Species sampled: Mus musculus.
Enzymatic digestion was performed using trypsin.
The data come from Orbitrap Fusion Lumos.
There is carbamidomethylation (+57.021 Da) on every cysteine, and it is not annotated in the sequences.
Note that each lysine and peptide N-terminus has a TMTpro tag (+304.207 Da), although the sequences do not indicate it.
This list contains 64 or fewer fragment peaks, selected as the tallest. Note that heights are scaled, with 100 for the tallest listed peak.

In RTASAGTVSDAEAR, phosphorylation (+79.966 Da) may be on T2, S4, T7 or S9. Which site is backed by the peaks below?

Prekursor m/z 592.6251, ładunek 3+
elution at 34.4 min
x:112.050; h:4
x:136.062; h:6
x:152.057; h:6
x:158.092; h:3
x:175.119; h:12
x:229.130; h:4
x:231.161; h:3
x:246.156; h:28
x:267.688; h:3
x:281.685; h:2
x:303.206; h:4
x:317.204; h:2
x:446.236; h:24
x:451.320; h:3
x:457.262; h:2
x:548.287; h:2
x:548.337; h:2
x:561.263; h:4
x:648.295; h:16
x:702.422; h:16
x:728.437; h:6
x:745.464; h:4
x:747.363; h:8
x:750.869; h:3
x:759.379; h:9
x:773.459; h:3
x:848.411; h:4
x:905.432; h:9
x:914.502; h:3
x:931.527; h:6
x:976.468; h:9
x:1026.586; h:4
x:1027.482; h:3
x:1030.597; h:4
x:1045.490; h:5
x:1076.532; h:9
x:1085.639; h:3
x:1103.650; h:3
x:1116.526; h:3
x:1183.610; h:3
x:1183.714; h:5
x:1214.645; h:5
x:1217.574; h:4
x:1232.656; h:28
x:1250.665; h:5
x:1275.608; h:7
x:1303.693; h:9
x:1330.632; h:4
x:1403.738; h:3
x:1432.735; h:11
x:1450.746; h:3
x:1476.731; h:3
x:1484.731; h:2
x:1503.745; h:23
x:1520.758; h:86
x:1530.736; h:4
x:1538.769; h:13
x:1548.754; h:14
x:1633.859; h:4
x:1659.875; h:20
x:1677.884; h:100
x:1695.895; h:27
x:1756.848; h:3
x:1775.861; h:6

Modified at S4: RTAS[Phospho]AGTVSDAEAR. Agreement with b2^2+ at 281.685 and b3^2+ at 317.204 is found for S4 but not for T2. The site that agrees with y8 at 848.411, y9 at 905.432 and y10 at 976.468 is S4 and not T7. The observation of y6 at 648.295, y9 at 905.432 and y10 at 976.468 is consistent with S4 and inconsistent with S9.

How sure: 99%
Interpreted peaks: {"175.12": "y1", "246.16": "y2", "446.24": "y4", "561.26": "y5", "648.30": "y6", "747.36": "y7", "848.41": "y8", "905.43": "y9", "976.47": "y10", "231.16": "b1^2+", "281.69": "b2^2+", "317.20": "b3^2+", "1330.63": "b10", "158.09": "y1-17", "229.13": "y2-17", "1045.49": "y11-98", "1116.53": "y12-98", "1217.57": "y13-98", "702.42": "b4-98", "773.46": "b5-98", "931.53": "b7-98", "1030.60": "b8-98", "1232.66": "b10-98", "1303.69": "b11-98", "1432.74": "b12-98", "1775.86": "precursor"}